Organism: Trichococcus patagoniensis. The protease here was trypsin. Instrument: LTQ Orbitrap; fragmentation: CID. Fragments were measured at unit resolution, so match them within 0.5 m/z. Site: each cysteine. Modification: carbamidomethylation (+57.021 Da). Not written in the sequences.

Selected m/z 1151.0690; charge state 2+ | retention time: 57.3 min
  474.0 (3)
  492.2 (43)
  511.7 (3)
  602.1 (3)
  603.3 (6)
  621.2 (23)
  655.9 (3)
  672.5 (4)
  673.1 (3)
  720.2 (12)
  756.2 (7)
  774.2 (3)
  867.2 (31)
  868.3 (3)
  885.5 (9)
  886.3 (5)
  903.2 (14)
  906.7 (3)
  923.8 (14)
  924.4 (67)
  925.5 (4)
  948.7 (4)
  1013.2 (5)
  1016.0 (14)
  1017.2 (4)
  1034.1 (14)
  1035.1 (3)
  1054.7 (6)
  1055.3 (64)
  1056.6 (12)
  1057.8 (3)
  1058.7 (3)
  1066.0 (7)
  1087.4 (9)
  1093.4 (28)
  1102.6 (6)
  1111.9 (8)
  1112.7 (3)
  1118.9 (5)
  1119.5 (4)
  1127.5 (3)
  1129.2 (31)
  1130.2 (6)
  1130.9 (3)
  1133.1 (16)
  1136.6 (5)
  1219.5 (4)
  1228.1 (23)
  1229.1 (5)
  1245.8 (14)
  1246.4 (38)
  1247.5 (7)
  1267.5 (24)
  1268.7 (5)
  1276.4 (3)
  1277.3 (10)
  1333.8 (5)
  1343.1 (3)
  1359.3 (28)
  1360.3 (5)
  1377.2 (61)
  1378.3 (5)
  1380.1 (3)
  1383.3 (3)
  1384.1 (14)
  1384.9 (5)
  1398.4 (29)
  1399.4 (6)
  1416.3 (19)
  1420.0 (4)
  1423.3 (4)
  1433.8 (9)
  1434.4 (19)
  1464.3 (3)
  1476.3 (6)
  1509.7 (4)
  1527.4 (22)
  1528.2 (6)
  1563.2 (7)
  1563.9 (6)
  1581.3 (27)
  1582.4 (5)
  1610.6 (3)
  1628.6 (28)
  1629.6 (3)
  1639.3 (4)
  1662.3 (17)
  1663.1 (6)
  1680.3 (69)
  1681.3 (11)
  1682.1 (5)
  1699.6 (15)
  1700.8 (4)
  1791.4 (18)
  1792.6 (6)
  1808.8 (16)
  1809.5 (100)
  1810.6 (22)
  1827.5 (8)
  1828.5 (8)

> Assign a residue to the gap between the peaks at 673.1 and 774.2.
The observed gap, 101.1, agrees with the residue mass of threonine (T), 101.0.

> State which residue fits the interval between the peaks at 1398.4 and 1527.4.
The observed gap, 129.0, agrees with the residue mass of glutamate (E), 129.0.

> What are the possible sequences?
GLSESQATEMIVMGFVEPFTK
Match confidence: confident

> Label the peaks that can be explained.
y4 492.2, b6 602.1, y5 621.2, b7 673.1, y6 720.2, b8-H2O 756.2, b8 774.2, y7 867.2, y7 13C 868.3, b9 903.2, y8 924.4, y8 13C 925.5, b10-H2O 1016.0, b10 1034.1, b10 13C 1035.1, y9 1055.3, y19 2+ 1066.0, b11-H2O 1129.2, b12 1246.4, b12 13C 1247.5, y11 1267.5, y11 13C 1268.7, b13-H2O 1359.3, b13 1377.2, b13 13C 1378.3, y12 1398.4, y12 13C 1399.4, b14-H2O 1416.3, b14 1434.4, y13 1527.4, y13 13C 1528.2, b15 1581.3, b15 13C 1582.4, y14-H2O 1610.6, y14 1628.6, y14 13C 1629.6, y15 1699.6, b17-H2O 1791.4, b17 1809.5, b17 13C 1810.6, y16 1827.5, y16 13C 1828.5